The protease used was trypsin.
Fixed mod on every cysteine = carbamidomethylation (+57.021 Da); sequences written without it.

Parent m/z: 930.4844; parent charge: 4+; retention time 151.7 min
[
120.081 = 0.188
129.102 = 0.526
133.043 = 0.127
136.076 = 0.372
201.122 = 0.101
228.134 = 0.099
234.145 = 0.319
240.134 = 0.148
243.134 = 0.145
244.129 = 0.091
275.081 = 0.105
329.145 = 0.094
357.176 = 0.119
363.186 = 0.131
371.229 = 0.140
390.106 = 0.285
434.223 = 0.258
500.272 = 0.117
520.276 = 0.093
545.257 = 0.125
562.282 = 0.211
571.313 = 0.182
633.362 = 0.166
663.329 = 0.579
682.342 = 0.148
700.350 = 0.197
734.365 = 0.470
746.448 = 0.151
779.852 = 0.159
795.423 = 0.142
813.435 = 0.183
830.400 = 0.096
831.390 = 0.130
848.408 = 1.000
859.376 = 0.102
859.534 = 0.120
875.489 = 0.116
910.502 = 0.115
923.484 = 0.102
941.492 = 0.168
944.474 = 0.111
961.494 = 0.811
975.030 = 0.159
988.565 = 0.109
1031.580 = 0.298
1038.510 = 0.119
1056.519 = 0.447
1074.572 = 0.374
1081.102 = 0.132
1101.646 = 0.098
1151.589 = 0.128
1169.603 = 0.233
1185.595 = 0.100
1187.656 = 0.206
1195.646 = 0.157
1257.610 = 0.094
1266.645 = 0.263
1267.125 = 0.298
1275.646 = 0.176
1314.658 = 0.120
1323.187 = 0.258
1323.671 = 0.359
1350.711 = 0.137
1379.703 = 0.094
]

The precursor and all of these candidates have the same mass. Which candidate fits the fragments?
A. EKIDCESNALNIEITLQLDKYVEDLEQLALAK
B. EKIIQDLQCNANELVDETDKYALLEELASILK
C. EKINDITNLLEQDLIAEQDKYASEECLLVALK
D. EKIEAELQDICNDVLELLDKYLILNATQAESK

D fits best. Per candidate, the matched b and y ions number 1 for A, 1 for B, 3 for C and 29 for D.

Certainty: 99%
What each peak is:
ion	m/z
y_1-H2O	129.102
immonium C(cam)	133.043
immonium Y	136.076
internal LN	228.134
y_2	234.145
b_2-H2O	240.134
internal IE	243.134
internal DK	244.129
internal CN	275.081
internal NDV	329.145
internal LQD	357.176
y_3	363.186
b_3	371.229
internal CND	390.106
y_4	434.223
b_4	500.272
internal LDKY	520.276
y_5-NH3	545.257
y_5	562.282
b_5	571.313
y_6	663.329
b_6-H2O	682.342
b_6	700.350
y_7	734.365
b_13++	779.852
b_7-H2O	795.423
b_7	813.435
y_8-H2O	830.400
y_8-NH3	831.390
y_8	848.408
y_16++	910.502
b_8-H2O	923.484
b_8	941.492
y_9-NH3	944.474
y_9	961.494
y_17++	975.030
y_18++	1031.580
b_9-H2O	1038.510
b_9	1056.519
y_10	1074.572
y_19++	1081.102
b_10-H2O	1151.589
b_10	1169.603
y_11	1187.656
y_21++	1195.646
b_21-H2O++	1257.610
b_21++	1266.645
y_22-NH3++	1267.125
y_22++	1275.646
b_22-NH3++	1314.658
b_22++	1323.187
y_23-NH3++	1323.671
y_12	1350.711
b_23++	1379.703